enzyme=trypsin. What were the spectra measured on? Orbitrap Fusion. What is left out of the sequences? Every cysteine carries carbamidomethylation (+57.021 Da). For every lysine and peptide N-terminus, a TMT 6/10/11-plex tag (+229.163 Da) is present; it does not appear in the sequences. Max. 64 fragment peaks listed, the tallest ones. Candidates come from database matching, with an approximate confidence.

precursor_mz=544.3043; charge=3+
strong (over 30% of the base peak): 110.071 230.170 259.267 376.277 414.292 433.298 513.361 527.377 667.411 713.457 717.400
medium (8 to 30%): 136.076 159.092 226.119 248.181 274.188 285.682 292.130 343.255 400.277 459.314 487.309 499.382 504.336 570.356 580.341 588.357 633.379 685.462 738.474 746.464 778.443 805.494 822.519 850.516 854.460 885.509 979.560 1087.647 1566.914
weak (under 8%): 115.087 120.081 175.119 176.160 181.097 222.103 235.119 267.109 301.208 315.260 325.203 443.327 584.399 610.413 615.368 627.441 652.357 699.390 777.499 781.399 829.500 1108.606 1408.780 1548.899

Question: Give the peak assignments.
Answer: b3 (527.377) | y1 (376.277) | H immonium (110.071) | whole tag (230.170) | y4-64 (717.400) | b4 (713.457) | b2 (414.292) | a5 (822.519) | y3-64 (588.357) | y2-64 (459.314) | y5-64 (854.460) | b6 (979.560) | b5 (850.516) | W immonium (159.092) | a4 (685.462) | b1 (343.255) | a3 (499.382) | b7 (1108.606) | y3 (652.357) | y4 (781.399) | a1 (315.260)

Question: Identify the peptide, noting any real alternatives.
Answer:
1. LALWHEEM(+15.99)K [firm, 99%]
Probable second peptide in the scan: AVLPQM(+15.99)LEQK/3 at m/z 544.32, with b2 (400.277) | y2 (504.336) | b3 (513.361) | b4 (610.413) | y3 (633.379) | b5 (738.474) | y4 (746.464) | b6 (885.509)